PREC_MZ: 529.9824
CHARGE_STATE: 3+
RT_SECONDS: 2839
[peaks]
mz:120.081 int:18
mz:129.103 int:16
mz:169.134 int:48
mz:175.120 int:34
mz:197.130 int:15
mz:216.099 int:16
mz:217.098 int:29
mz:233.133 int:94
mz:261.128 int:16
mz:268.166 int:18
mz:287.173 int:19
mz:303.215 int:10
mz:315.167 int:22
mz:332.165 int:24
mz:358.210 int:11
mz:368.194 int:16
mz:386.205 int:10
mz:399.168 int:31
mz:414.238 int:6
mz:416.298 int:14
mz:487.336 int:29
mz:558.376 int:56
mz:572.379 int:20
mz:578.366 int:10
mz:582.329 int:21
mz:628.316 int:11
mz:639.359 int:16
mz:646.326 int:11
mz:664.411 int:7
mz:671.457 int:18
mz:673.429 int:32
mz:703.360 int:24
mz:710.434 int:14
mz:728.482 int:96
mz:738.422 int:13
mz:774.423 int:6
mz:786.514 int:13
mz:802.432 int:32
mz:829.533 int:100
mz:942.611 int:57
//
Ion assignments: 175.120 (y1), 303.215 (y2), 416.298 (y3), 487.336 (y4), 558.376 (y5), 671.457 (y6), 728.482 (y7), 829.533 (y8), 942.611 (y9), 578.366 (y12 2+), 664.411 (y14 2+), 261.128 (b2), 332.165 (b3), 646.326 (b7), 197.130 (b2-CH4SO), 268.166 (b3-CH4SO), 582.329 (b7-CH4SO), 628.316 (b7-H2O), 233.133 (a2), 216.099 (int(TGG)), 315.167 (int(TGGV))
Leading candidate: M[+15.9949]IATGGVITGLAALKR
P(correct): 99%
Mods: oxidation on M1; Formula: C69H126N20O20S; Calculated mass: 1586.9178 Da; Precursor error: +4.8 ppm; Explained intensity: 64%; Protein: Transmembrane protein 200A (TMEM200A, Q86VY9); Protein positions: 1-16; Precursor neutral mass: 1586.925 Da; Order not shown by the fragments: M1-I2, G5-V7

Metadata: The sample originates from Homo sapiens. Protein cleavage by trypsin. Precursors were fragmented using HCD.